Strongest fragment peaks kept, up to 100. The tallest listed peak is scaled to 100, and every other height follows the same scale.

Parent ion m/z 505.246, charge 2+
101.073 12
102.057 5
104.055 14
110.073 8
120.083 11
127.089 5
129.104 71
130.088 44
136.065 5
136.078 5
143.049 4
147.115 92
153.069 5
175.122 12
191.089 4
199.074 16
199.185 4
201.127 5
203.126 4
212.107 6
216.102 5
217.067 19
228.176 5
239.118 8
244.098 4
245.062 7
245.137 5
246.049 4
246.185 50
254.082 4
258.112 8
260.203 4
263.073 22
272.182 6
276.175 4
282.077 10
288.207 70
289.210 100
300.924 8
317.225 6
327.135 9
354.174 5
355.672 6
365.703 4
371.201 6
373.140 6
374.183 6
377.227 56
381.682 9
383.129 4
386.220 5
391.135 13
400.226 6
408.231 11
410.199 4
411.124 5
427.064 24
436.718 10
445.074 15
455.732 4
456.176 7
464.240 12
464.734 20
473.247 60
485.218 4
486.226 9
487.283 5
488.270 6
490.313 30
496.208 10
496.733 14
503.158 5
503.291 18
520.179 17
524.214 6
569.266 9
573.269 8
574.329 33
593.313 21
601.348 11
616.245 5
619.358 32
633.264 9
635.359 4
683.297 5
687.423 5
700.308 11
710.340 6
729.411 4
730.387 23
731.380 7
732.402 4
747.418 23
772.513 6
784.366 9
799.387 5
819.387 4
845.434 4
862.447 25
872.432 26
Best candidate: M[Oxidation]DQEIMVK
Confidence: firm
PTMs: oxidation on M1
Backbone bonds with an ion: 7 of 7
Protein: Polyribonucleotide nucleotidyltransferase (pnp, A0A1D2KHP7)
Protein positions: 672-679
Organism: Brochothrix thermosphacta
Fragment ions:
| m/z | ion |
|---|---|
| 101.073 | immonium Q |
| 102.057 | immonium E |
| 104.055 | immonium M |
| 129.104 | y1-H2O |
| 130.088 | y1-NH3 |
| 147.115 | y1 |
| 199.074 | b2-CH4SO |
| 228.176 | y2-H2O |
| 245.062 | b2-H2O |
| 246.185 | y2 |
| 263.073 | b2 |
| 327.135 | b3-CH4SO |
| 365.703 | y6-NH3²⁺ |
| 371.201 | internal QEI |
| 373.140 | internal DQE |
| 374.183 | internal EIM |
| 377.227 | y3 |
| 391.135 | b3 |
| 456.176 | b4-CH4SO |
| 473.247 | precursor-CH4SO²⁺ |
| 486.226 | internal DQEI |
| 490.313 | y4 |
| 496.733 | precursor-NH3²⁺ |
| 520.179 | b4 |
| 569.266 | b5-CH4SO |
| 601.348 | y5-H2O |
| 619.358 | y5 |
| 633.264 | b5 |
| 700.308 | b6-CH4SO |
| 729.411 | y6-H2O |
| 730.387 | y6-NH3 |
| 747.418 | y6 |
| 862.447 | y7 |

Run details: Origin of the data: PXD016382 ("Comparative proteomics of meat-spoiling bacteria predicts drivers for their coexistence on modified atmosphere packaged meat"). Experimental condition: material: bacterial cells; medium: meat simulation medium; time: exponential growth phase. Cleavage enzyme: trypsin. Acquired on Q Exactive HF-X with HCD.